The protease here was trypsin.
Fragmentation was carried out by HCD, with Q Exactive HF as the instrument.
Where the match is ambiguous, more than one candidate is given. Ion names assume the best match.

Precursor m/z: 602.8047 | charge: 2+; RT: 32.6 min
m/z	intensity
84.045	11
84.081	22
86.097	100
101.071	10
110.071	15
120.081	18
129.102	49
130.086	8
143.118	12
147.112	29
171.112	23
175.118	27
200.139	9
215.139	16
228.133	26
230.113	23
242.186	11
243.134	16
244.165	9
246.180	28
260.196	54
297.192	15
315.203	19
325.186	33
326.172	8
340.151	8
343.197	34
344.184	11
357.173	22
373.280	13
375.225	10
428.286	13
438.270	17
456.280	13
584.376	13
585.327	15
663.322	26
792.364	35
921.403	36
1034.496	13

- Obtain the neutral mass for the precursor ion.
  M = (m/z − 1.00728) × 2 = 1203.595 Da.

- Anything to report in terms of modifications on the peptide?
  The answer is no.

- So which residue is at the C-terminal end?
  Arginine (R).

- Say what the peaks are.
  175.118 (y1 +R) | 663.322 (y6) | 792.364 (y7 +E) | 921.403 (y8 +E) | 1034.496 (y9 +I) | 171.112 (b2 +VA) | 143.118 (a2) | 84.045 (imm E-H2O) | 86.097 (imm L/I)

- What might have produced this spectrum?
  VAIEEGSNMVR, probability 99%

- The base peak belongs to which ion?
  m/z 86.097 corresponds to imm L/I, i.e. the immonium ion of leucine or isoleucine.